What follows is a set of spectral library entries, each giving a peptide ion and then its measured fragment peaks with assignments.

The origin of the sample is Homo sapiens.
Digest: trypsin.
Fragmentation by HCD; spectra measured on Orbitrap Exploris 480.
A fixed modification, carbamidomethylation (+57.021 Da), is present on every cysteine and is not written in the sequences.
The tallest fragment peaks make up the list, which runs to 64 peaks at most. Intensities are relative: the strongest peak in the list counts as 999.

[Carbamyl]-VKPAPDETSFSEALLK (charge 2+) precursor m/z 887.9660
[120.080,41] (immonium F)
[129.102,999] (y1-H2O)
[130.086,62] (y1-NH3)
[136.075,19]
[141.102,84]
[143.080,20] (b1)
[147.112,116] (y1)
[157.133,18]
[169.097,110]
[175.117,29]
[213.086,32]
[227.019,62]
[228.170,135]
[254.149,102] (b2-NH3)
[260.197,72] (y2)
[297.190,66] (int KPA)
[315.166,17]
[325.184,70]
[342.127,42] (int PDE)
[368.226,22] (b3)
[373.279,25] (y3)
[388.096,24]
[416.215,26]
[439.262,37] (b4)
[443.173,31] (int PDET)
[444.314,42] (y4)
[486.285,22]
[501.176,18]
[510.214,22] (int PAPDE)
[529.295,18]
[572.217,29]
[575.373,21]
[660.392,34] (y6)
[669.335,17]
[739.397,26]
[807.462,21] (y7)
[808.441,19]
[894.487,40] (y8)
[920.406,20]
[964.391,31]
[995.536,65] (y9)
[1019.451,17]
[1077.479,28]
[1078.444,17]
[1124.583,58] (y10)
[1132.497,24]
[1133.484,35]
[1148.498,18]
[1239.622,32] (y11)
[1245.568,37]
[1246.556,28]
[1260.571,32]
[1336.653,248] (y12)
[1358.642,24]
[1359.620,24]
[1373.647,21]
[1374.684,26]
[1407.709,52] (y13)
[1408.688,43]
[1487.765,21]
[1504.745,287] (y14)
[1523.583,19]
[1572.994,28]
[1604.475,21]
Match confidence: 85%
Lower-ranked matches: VK[Carbamyl]PAPDETSFSEALLK 5%